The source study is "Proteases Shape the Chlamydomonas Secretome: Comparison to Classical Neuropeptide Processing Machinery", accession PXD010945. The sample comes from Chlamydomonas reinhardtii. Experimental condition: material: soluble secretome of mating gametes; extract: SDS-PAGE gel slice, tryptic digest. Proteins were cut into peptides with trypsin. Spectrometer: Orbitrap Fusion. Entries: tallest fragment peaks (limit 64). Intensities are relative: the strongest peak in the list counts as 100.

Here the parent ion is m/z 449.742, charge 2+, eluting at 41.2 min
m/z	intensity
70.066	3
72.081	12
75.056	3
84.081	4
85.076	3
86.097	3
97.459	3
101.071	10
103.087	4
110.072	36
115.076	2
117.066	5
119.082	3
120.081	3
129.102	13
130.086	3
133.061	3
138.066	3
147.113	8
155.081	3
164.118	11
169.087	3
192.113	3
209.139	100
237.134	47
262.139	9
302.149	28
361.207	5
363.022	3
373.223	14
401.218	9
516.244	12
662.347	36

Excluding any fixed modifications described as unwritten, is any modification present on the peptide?
No modification to report.

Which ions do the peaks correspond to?
y1 147.113, y2 262.139, y3 361.207, y6 662.347, b2 237.134, y1-H2O 129.102, y1-NH3 130.086, a2 209.139, PG internal 155.081, PGF internal 302.149, VPGF internal 401.218, PGFVD internal 516.244, imm(P) 70.066, imm(V) 72.081, imm(K-NH3) 84.081, imm(H) 110.072, imm(F) 120.081

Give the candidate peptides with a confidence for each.
HVPGFVDK (99%)

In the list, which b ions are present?
b2.